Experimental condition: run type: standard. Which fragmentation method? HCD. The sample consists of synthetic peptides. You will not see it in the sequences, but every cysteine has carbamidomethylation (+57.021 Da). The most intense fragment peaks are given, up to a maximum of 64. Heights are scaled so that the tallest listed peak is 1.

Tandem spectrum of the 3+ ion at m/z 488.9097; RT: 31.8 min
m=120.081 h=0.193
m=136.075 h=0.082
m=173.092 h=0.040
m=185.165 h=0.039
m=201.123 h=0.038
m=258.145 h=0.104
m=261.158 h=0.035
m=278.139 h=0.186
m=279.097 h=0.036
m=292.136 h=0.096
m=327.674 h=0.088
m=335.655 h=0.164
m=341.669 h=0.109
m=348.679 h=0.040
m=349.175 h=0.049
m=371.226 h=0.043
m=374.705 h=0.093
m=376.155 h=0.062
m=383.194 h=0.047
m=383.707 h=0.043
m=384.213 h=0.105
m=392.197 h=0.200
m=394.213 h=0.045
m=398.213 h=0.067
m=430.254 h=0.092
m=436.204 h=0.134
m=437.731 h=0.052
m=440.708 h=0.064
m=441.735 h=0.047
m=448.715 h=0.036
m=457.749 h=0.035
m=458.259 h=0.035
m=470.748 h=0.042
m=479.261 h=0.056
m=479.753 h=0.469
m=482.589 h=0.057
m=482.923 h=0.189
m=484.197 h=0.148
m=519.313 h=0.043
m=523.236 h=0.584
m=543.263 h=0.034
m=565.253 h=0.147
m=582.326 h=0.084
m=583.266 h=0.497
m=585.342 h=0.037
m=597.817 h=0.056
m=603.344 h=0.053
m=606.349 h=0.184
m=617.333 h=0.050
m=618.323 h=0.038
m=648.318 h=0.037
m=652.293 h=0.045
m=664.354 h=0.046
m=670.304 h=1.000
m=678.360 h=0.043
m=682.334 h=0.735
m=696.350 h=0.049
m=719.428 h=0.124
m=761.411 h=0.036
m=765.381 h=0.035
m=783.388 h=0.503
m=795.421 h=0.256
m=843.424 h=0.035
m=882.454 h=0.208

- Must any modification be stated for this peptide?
  The answer is no.

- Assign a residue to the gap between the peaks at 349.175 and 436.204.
  Delta = 87.029; match: serine (S) (residue mass 87.032).

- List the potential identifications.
  MHNTVVLFSSSDK
Conf.: firm

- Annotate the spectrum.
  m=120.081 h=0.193 [imm. F]
m=136.075 h=0.082 [unassigned]
m=173.092 h=0.040 [unassigned]
m=185.165 h=0.039 [unassigned]
m=201.123 h=0.038 [TV internal]
m=258.145 h=0.104 [unassigned]
m=261.158 h=0.035 [LF internal]
m=278.139 h=0.186 [unassigned]
m=279.097 h=0.036 [unassigned]
m=292.136 h=0.096 [b5++]
m=327.674 h=0.088 [unassigned]
m=335.655 h=0.164 [y6++]
m=341.669 h=0.109 [b6++]
m=348.679 h=0.040 [unassigned]
m=349.175 h=0.049 [y3]
m=371.226 h=0.043 [unassigned]
m=374.705 h=0.093 [unassigned]
m=376.155 h=0.062 [unassigned]
m=383.194 h=0.047 [y7-H2O++]
m=383.707 h=0.043 [unassigned]
m=384.213 h=0.105 [unassigned]
m=392.197 h=0.200 [y7++]
m=394.213 h=0.045 [unassigned]
m=398.213 h=0.067 [b7++]
m=430.254 h=0.092 [unassigned]
m=436.204 h=0.134 [y4]
m=437.731 h=0.052 [unassigned]
m=440.708 h=0.064 [unassigned]
m=441.735 h=0.047 [y8++]
m=448.715 h=0.036 [unassigned]
m=457.749 h=0.035 [unassigned]
m=458.259 h=0.035 [unassigned]
m=470.748 h=0.042 [unassigned]
m=479.261 h=0.056 [unassigned]
m=479.753 h=0.469 [unassigned]
m=482.589 h=0.057 [unassigned]
m=482.923 h=0.189 [unassigned]
m=484.197 h=0.148 [b4]
m=519.313 h=0.043 [unassigned]
m=523.236 h=0.584 [y5]
m=543.263 h=0.034 [unassigned]
m=565.253 h=0.147 [b5-H2O]
m=582.326 h=0.084 [unassigned]
m=583.266 h=0.497 [b5]
m=585.342 h=0.037 [unassigned]
m=597.817 h=0.056 [unassigned]
m=603.344 h=0.053 [unassigned]
m=606.349 h=0.184 [unassigned]
m=617.333 h=0.050 [unassigned]
m=618.323 h=0.038 [unassigned]
m=648.318 h=0.037 [unassigned]
m=652.293 h=0.045 [y6-H2O]
m=664.354 h=0.046 [unassigned]
m=670.304 h=1.000 [y6]
m=678.360 h=0.043 [unassigned]
m=682.334 h=0.735 [b6]
m=696.350 h=0.049 [unassigned]
m=719.428 h=0.124 [unassigned]
m=761.411 h=0.036 [unassigned]
m=765.381 h=0.035 [y7-H2O]
m=783.388 h=0.503 [y7]
m=795.421 h=0.256 [b7]
m=843.424 h=0.035 [unassigned]
m=882.454 h=0.208 [y8]

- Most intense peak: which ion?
  m/z 670.304 represents y6, namely the last 6 residues (FSSSDK), charge 1+.

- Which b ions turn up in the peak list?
  b4, b5, b6 and b7.